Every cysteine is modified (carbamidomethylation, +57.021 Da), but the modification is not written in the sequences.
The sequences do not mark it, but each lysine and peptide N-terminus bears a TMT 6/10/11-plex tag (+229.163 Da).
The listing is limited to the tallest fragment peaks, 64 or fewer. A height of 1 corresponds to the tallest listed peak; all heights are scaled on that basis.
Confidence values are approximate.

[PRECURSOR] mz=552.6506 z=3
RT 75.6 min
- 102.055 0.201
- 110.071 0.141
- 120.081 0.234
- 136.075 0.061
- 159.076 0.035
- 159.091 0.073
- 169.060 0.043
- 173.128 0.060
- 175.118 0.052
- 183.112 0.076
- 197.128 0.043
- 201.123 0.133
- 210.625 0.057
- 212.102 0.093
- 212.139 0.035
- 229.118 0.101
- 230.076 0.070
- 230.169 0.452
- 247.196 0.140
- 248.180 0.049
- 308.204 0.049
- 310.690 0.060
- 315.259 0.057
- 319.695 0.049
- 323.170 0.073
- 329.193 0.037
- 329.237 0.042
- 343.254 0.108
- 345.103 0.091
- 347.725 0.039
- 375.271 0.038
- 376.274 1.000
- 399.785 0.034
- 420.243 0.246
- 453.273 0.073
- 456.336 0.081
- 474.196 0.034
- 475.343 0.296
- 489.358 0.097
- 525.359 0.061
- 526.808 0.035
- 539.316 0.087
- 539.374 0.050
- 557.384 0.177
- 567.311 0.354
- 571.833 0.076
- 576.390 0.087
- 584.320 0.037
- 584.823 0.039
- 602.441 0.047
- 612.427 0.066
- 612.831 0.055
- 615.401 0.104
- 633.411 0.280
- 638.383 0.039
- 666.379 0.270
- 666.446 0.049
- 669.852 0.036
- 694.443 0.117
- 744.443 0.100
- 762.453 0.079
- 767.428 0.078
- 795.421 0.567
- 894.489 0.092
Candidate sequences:
#1 W(kyn)FVEVEGTVK (0.90)
Chemical formula: C72[13C]8H124N14[15N]2O21
Calculated monoisotopic mass: 1654.9336 Da
Mass error: -2.2 ppm
Bonds covered: 9 of 9
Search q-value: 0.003
Protein match: Acetyl-CoA carboxylase 1 (Acaca, Q5SWU9)
Organism: Mus musculus
Peak identities: 102.055 -> Imm-E; 120.081 -> Imm-F; 159.076 -> GT internal; 159.091 -> Imm-W; 173.128 -> TV-CO internal; 183.112 -> TV-H2O internal; 201.123 -> TV internal; 229.118 -> VE internal; 230.169 -> cleaved tag; 308.204 -> y4-H2O 2+; 376.274 -> y1; 420.243 -> b1; 475.343 -> y2; 539.316 -> a2; 567.311 -> b2; 576.390 -> y3; 615.401 -> y4-H2O; 633.411 -> y4; 638.383 -> a3; 666.379 -> b3; 744.443 -> y5-H2O; 762.453 -> y5; 767.428 -> a4; 795.421 -> b4; 894.489 -> b5

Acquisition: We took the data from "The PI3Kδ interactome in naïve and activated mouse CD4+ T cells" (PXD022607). The sample was taken from Mus musculus. Conditions of this sample: material: CD4+ T cell blasts; extract: streptavidin affinity purification; mixed: p110δ-AviTag vs control pull-down, unstimulated vs TCR-stimulated. Digestion of the proteins employed trypsin. MS instrument: Q Exactive Plus | fragmentation: HCD.